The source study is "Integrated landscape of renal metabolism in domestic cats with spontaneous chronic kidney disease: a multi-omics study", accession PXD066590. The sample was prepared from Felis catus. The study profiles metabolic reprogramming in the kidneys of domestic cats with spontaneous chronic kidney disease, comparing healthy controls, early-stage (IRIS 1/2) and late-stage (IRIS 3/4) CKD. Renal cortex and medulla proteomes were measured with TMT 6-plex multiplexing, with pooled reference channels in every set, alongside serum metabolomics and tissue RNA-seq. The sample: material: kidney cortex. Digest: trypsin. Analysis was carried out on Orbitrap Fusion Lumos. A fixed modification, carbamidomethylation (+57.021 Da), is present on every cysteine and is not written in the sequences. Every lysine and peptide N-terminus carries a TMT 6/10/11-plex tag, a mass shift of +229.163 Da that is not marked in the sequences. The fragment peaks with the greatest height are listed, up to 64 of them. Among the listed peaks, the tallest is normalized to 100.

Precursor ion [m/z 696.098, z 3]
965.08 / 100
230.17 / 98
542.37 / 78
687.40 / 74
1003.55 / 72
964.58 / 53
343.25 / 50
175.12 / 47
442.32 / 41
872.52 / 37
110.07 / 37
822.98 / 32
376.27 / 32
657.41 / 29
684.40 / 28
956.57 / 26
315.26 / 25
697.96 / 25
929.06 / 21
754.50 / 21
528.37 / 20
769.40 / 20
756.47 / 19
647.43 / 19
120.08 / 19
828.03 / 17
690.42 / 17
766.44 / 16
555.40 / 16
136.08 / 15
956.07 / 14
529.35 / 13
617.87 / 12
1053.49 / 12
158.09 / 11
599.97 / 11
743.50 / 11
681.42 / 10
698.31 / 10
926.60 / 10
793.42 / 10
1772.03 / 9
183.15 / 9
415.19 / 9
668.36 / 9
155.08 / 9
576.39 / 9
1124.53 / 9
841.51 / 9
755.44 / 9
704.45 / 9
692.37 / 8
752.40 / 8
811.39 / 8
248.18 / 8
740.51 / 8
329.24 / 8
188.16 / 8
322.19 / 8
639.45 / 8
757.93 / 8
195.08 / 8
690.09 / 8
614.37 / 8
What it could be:
1) LVINGKPITIFQER, 99%
Chemical formula: C91[13C]8H166N22[15N]2O24 | Calculated mass: 2085.2716 Da | Share of listed intensity explained: 48% | Cleavages seen: 9 of 13 | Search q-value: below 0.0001 | Taxon: Felis catus | Observed mass: 2085.272 Da
Peak assignments: [(120.08, "imm F"), (158.09, "y1-NH3"), (175.12, "y1"), (230.17, "cleaved tag"), (315.26, "a1"), (343.25, "b1"), (415.19, "y3-NH3"), (442.32, "b2"), (542.37, "b6++"), (555.40, "b3"), (647.43, "b8++"), (690.09, "prec-H2O+++"), (690.42, "prec-NH3+++"), (692.37, "y5"), (697.96, "b9++"), (754.50, "b10++"), (757.93, "y11-NH3++"), (766.44, "y11++"), (793.42, "y6"), (822.98, "y12++"), (828.03, "b11++"), (872.52, "y13++"), (1003.55, "y8")]
Likely interfering peptide: YFAGTMAEETAPAVLER (3+, m/z 695.69): b4 668.36, y6 684.40, y7 755.44, b5 769.40